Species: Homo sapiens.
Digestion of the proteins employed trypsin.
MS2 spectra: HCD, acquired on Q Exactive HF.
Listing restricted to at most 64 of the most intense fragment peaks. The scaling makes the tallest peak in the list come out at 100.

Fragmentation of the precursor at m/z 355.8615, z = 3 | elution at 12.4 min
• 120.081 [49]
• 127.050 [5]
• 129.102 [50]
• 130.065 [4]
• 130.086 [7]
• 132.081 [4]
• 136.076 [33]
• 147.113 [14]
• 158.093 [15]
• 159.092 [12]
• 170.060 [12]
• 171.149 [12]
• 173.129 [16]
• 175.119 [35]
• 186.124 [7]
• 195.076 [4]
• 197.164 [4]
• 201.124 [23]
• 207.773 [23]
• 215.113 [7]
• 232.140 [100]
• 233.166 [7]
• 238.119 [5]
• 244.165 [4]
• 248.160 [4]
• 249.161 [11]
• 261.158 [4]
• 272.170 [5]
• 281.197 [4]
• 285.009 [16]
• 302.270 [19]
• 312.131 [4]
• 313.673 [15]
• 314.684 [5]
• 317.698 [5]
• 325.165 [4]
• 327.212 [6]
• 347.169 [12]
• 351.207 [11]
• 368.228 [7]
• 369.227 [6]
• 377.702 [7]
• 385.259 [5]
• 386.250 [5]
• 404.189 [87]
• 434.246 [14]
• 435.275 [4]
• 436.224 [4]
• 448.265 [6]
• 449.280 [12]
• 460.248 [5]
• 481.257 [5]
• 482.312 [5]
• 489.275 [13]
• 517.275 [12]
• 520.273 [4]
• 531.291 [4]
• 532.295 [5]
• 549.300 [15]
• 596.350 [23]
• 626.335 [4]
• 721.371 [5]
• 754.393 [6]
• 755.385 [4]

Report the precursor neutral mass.
Neutral mass: 1064.563 Da; formula: (m/z − 1.00728) × 3.

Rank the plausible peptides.
  GKLYSLGN[Deamidated]GR [99%]

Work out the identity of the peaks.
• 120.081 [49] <?>
• 127.050 [5] <?>
• 129.102 [50] <?>
• 130.065 [4] <?>
• 130.086 [7] <?>
• 132.081 [4] <?>
• 136.076 [33] <immonium Y>
• 147.113 [14] <?>
• 158.093 [15] <y1-NH3>
• 159.092 [12] <?>
• 170.060 [12] <?>
• 171.149 [12] <?>
• 173.129 [16] <internal SL-CO>
• 175.119 [35] <y1>
• 186.124 [7] <b2>
• 195.076 [4] <?>
• 197.164 [4] <?>
• 201.124 [23] <internal SL>
• 207.773 [23] <?>
• 215.113 [7] <y2-NH3>
• 232.140 [100] <y2>
• 233.166 [7] <?>
• 238.119 [5] <?>
• 244.165 [4] <?>
• 248.160 [4] <?>
• 249.161 [11] <?>
• 261.158 [4] <?>
• 272.170 [5] <?>
• 281.197 [4] <b3-H2O>
• 285.009 [16] <?>
• 302.270 [19] <?>
• 312.131 [4] <?>
• 313.673 [15] <?>
• 314.684 [5] <?>
• 317.698 [5] <?>
• 325.165 [4] <?>
• 327.212 [6] <?>
• 347.169 [12] <y3>
• 351.207 [11] <b7-H2O 2+>
• 368.228 [7] <?>
• 369.227 [6] <?>
• 377.702 [7] <?>
• 385.259 [5] <?>
• 386.250 [5] <?>
• 404.189 [87] <y4>
• 434.246 [14] <?>
• 435.275 [4] <?>
• 436.224 [4] <?>
• 448.265 [6] <?>
• 449.280 [12] <?>
• 460.248 [5] <?>
• 481.257 [5] <?>
• 482.312 [5] <?>
• 489.275 [13] <?>
• 517.275 [12] <y5>
• 520.273 [4] <?>
• 531.291 [4] <b5-H2O>
• 532.295 [5] <?>
• 549.300 [15] <b5>
• 596.350 [23] <?>
• 626.335 [4] <?>
• 721.371 [5] <?>
• 754.393 [6] <?>
• 755.385 [4] <?>